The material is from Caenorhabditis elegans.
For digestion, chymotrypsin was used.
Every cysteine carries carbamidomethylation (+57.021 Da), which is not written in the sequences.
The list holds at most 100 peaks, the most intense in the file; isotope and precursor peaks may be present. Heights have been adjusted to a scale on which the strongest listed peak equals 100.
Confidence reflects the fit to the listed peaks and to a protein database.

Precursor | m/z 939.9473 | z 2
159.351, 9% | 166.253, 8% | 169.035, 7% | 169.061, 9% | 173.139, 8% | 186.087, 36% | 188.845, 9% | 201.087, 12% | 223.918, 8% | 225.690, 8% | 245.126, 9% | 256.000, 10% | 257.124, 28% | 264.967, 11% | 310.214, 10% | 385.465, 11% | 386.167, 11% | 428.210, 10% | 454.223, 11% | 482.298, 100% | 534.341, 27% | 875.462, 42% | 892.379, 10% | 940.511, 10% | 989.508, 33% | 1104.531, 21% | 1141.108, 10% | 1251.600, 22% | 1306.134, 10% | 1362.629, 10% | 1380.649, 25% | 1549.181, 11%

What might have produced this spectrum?
ANAEIEFDNPEDRVLF [99%]

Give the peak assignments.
[(169.061, "b2-NH3+"), (186.087, "b2+"), (201.087, "int AE"), (257.124, "b3+"), (386.167, "b4+"), (428.210, "int NAEI"), (534.341, "y4+"), (875.462, "y7+"), (989.508, "y8+"), (1104.531, "y9+"), (1251.600, "y10+"), (1362.629, "y11-H2O+"), (1380.649, "y11+")]

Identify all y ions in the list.
y4, y7, y8, y9, y10 and y11.

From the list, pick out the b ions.
b2, b3 and b4.